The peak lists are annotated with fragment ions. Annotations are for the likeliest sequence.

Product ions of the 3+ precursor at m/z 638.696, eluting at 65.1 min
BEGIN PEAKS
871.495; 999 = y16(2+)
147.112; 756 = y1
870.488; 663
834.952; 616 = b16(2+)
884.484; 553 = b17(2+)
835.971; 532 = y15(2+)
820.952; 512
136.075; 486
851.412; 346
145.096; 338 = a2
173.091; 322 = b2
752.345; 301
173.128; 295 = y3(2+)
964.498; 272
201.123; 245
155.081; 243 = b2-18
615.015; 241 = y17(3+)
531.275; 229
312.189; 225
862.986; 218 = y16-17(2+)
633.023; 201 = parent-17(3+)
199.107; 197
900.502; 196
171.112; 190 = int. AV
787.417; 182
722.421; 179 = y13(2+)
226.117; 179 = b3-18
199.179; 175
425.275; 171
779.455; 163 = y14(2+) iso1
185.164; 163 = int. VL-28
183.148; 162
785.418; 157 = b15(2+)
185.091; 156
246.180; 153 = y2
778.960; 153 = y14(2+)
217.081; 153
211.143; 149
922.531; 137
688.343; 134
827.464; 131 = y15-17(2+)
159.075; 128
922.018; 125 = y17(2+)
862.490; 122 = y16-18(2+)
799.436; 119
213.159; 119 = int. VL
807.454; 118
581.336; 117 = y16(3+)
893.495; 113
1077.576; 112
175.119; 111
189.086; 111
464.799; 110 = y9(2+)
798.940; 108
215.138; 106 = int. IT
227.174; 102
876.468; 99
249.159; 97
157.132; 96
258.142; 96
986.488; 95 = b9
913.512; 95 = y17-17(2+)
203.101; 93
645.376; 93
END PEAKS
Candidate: ATANITREEAVLRSGVVK
Confidence: almost certain
Chemical formula: C81H144N26O27
Monoisotopic mass: 1913.0694 Da
Intensity explained: 53%
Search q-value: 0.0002
Measured neutral mass: 1913.066 Da

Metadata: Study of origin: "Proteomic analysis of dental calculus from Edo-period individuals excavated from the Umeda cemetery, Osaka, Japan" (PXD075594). Palaeoproteomic analysis of dental calculus from premodern commoners buried in an urban cemetery, used to identify dietary proteins and assess the accessibility of food items. Calculus from each individual was extracted separately, and EDTA and pellet fractions were analysed by LC-MS/MS alongside bone collagen stable isotope analysis. The peptides come from proteins digested with trypsin. MS instrument: Q Exactive Plus | fragmentation: HCD.